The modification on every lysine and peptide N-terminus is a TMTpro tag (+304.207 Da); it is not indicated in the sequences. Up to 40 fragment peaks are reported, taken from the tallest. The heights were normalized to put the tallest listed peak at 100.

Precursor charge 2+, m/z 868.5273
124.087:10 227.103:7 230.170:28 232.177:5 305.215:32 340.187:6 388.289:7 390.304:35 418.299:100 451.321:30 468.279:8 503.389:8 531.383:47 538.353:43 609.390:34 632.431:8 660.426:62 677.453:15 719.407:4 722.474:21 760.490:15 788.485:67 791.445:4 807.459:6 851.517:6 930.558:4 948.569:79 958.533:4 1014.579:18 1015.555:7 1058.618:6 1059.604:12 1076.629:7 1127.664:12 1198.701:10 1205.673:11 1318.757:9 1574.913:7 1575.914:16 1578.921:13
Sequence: LIEQPELASK - 99%
Calculated monoisotopic mass: 1735.0377 Da
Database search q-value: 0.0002
Organism: Mus musculus
Precursor neutral mass: 1735.040 Da
Labelled peaks:
227.10,int(PE)
305.22,cleaved tag
340.19,int(PEL)
390.30,a1
418.30,b1
451.32,y1
503.39,a2
531.38,b2
538.35,y2
609.39,y3
632.43,a3
660.43,b3
722.47,y4
760.49,a4
788.49,b4
851.52,y5
930.56,y6-H2O
948.57,y6
1014.58,b6
1058.62,y7-H2O
1059.60,y7-NH3
1076.63,y7
1127.66,b7
1198.70,b8
1205.67,y8
1318.76,y9

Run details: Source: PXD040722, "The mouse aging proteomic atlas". The sample originates from Mus musculus. The sample: strain: C57BL/6J; genotype: wild type; mixed in run: ages 6, 15, 24 and 30 months. The peptides come from proteins digested with trypsin. Data acquired on Orbitrap Fusion Lumos.